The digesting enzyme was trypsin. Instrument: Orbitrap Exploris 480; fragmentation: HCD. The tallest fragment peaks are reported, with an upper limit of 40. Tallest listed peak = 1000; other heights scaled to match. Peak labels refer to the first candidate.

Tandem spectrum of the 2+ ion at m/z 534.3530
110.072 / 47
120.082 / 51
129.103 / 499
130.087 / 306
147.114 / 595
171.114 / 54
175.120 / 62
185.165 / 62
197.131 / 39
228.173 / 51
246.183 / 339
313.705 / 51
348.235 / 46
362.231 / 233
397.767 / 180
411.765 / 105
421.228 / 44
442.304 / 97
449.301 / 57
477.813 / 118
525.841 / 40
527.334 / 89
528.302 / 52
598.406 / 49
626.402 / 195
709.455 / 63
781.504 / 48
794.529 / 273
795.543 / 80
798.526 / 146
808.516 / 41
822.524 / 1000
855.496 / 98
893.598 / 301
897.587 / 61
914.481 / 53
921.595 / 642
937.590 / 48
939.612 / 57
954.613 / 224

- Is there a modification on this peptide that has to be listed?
  No, there is none to report.

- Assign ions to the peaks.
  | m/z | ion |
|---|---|
| 147.11 | y1+ |
| 246.18 | y2+ |
| 442.30 | y4+ |
| 798.53 | y7+ |
| 897.59 | y8+ |
| 449.30 | y8++ |
| 954.61 | y9+ |
| 477.81 | y9++ |
| 171.11 | b2+ |
| 527.33 | b5+ |
| 626.40 | b6+ |
| 313.71 | b6++ |
| 362.23 | b7++ |
| 822.52 | b8+ |
| 411.77 | b8++ |
| 921.60 | b9+ |
| 129.10 | y1-H2O+ |
| 130.09 | y1-NH3+ |
| 228.17 | y2-H2O+ |
| 781.50 | y7-NH3+ |
| 937.59 | y9-NH3+ |
| 598.41 | a6+ |
| 794.53 | a8+ |
| 893.60 | a9+ |
| 525.84 | prec-NH3++ |
| 197.13 | int(VP) |

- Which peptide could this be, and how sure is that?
  LGVTRVPVVK
Chance of being right: 99%

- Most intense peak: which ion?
  mz=822.524; ion=b8+; description=the first 8 residues (LGVTRVPV), charge 1+